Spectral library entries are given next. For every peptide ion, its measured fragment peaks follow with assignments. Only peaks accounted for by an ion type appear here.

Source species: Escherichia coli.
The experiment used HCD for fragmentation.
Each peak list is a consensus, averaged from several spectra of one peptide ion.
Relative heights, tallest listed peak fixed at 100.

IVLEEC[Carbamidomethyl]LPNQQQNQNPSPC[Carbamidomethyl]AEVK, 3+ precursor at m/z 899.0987
-----
* 185.165;44 [a2]
* 213.159;52 [b2]
* 243.133;18 [int(LE)]
* 246.127;8 [int(C[Carbamidomethyl]L-CO)]
* 246.181;15 [y2]
* 274.122;7 [int(C[Carbamidomethyl]L)]
* 326.243;10 [b3]
* 342.202;6 [int(VLE)]
* 372.175;12 [int(LEE)]
* 375.223;9 [y3]
* 446.261;9 [y4]
* 455.286;9 [b4]
* 458.169;13 [int(PC[Carbamidomethyl]AE)]
* 468.220;19 [int(PNQQ)]
* 471.245;7 [int(VLEE)]
* 557.237;8 [int(PC[Carbamidomethyl]AEV)]
* 584.330;8 [b5]
* 596.281;9 [int(PNQQQ)]
* 642.255;9 [int(PSPC[Carbamidomethyl]AE)]
* 703.343;64 [y6]
* 744.359;21 [b6]
* 790.376;15 [y7]
* 857.442;16 [b7]
* 887.428;100 [y8]
* 1001.472;30 [y9]
* 1129.525;7 [y10]
* 1243.572;11 [y11]
* 1371.629;8 [y12]
-----
Match probability: 0.99

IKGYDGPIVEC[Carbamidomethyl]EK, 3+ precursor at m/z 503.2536
-----
* 102.055;11 [imm E]
* 129.102;84 [y1-H2O]
* 130.087;16 [y1-NH3]
* 133.043;9 [imm C(cam)]
* 136.076;43 [imm Y]
* 147.113;34 [y1]
* 185.165;24 [int(IV-CO)]
* 201.123;20 [int(VE-CO)]
* 213.160;10 [int(IV)]
* 229.118;15 [int(VE)]
* 258.145;25 [y2-H2O]
* 366.190;13 [b7^2]
* 389.149;11 [int(VEC[Carbamidomethyl])]
* 436.186;48 [y3]
* 462.269;18 [b4]
* 547.218;27 [y4-H2O]
* 565.228;55 [y4]
* 634.319;61 [b6]
* 664.297;100 [y5]
* 777.378;29 [y6]
* 844.456;13 [b8]
-----
Match probability: 0.99

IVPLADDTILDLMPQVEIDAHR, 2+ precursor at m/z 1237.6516
-----
* 175.119;15 [y1]
* 183.149;10 [int(PL-CO)]
* 211.144;11 [int(PL)]
* 282.181;10 [int(PLA)]
* 383.216;18 [y3]
* 397.208;19 [int(PLAD)]
* 498.239;8 [y4]
* 512.235;21 [int(PLADD)]
* 611.324;9 [y5]
* 613.283;10 [int(PLADDT)]
* 740.371;13 [y6]
* 825.437;7 [b8]
* 839.447;16 [y7]
* 938.520;8 [b9]
* 967.497;9 [y8]
* 1064.549;100 [y9]
* 1122.579;7 [y20-H2O^2]
* 1131.578;22 [y20^2]
* 1195.591;32 [y10]
* 1308.678;25 [y11]
* 1423.703;32 [y12]
* 1536.787;39 [y13]
* 1649.871;11 [y14]
* 1750.915;9 [y15]
* 1980.981;9 [y17]
-----
Match probability: 0.99

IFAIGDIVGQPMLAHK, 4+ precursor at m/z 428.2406
-----
* 120.081;49 [imm F]
* 129.102;15 [y1-H2O]
* 147.113;13 [y1]
* 233.165;37 [a2]
* 261.160;52 [b2]
* 266.161;17 [y2-H2O]
* 284.171;31 [y2]
* 332.196;47 [b3]
* 348.696;12 [y6^2]
* 355.208;19 [y3]
* 468.292;18 [y4]
* 550.280;16 [int(PMLAH)]
* 599.333;13 [y5]
* 617.329;17 [b6]
* 696.386;100 [y6]
-----
Match probability: 0.99